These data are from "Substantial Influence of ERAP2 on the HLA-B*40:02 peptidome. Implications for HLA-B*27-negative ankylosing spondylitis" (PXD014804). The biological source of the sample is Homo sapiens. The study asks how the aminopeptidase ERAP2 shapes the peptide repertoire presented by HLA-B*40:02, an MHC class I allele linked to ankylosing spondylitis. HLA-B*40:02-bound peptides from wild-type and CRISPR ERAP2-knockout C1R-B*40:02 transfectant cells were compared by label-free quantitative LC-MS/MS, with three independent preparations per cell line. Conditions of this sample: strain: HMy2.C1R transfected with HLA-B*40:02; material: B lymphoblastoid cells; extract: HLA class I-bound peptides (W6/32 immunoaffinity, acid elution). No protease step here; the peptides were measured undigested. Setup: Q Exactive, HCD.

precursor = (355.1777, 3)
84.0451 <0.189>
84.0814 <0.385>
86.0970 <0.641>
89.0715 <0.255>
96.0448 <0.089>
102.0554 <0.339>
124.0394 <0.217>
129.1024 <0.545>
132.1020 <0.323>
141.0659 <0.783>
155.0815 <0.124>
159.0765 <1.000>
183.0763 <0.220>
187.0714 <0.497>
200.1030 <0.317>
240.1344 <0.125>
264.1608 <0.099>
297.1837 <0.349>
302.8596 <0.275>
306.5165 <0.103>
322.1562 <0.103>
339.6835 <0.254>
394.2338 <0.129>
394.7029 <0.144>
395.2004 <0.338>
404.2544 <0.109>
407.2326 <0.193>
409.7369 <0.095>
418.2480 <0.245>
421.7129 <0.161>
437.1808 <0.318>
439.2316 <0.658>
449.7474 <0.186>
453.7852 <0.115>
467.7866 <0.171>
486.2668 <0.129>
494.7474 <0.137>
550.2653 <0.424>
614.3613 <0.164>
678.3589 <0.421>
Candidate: GEAQKIDRM[Oxidation]
Match probability: 99%
Modified residues: oxidation on M9
Calculated mass: 1062.5128 Da
Precursor mass error: -1.4 ppm
Intensity explained: 57%
Bonds covered: 5 of 8
Annotation:
mz,ion
84.0451,imm(E-H2O)
84.0814,imm(K-NH3)
86.0970,imm(L/I)
102.0554,imm(E)
159.0765,a2
187.0714,b2
200.1030,AQ internal
322.1562,y2
339.6835,y5++
395.2004,y6-NH3++
407.2326,y7-CH4SO++
437.1808,y3
439.2316,y7++
486.2668,y4-CH4SO
494.7474,y8-H2O++
550.2653,y4
614.3613,y5-CH4SO
678.3589,y5